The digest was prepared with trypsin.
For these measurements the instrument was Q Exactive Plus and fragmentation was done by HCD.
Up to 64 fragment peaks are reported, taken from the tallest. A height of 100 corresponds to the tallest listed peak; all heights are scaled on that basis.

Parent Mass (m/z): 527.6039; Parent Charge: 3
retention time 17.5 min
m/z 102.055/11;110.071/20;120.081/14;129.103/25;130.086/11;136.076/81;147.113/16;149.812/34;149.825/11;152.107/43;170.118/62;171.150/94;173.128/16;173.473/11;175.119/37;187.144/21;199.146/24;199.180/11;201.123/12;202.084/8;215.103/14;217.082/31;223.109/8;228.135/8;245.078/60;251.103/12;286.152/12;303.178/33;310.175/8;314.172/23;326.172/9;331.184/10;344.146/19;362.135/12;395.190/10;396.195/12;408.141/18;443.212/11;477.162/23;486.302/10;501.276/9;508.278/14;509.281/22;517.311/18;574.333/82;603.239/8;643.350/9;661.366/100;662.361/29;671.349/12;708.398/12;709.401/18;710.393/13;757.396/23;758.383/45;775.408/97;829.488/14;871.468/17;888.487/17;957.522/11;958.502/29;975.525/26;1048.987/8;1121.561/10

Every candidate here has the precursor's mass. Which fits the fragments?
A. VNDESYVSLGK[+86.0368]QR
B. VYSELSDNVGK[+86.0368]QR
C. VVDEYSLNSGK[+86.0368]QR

Answer: C

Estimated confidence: 0.90
Assignments:
y5: 661.366
y6: 775.408
a2: 171.150
y4: 574.333
Imm-Y: 136.076
internal DE: 245.078
y6-NH3: 758.383
y1: 175.119
y2: 303.178
internal DE-CO: 217.082
y8-NH3: 958.502
y8: 975.525
b2: 199.146
y6-H2O: 757.396
b3: 314.172
internal VDE: 344.146
internal DEY: 408.141
y3: 517.311
y7-NH3: 871.468
y7: 888.487
internal SL-CO: 173.128
internal VD: 215.103
y2-NH3: 286.152
internal YS: 251.103
internal SL: 201.123
y8-H2O: 957.522
Imm-E: 102.055
b4: 443.212
y9-NH3: 1121.561
y5^2: 331.184
y5-H2O: 643.350
internal YS-CO: 223.109
internal LN: 228.135
internal NS: 202.084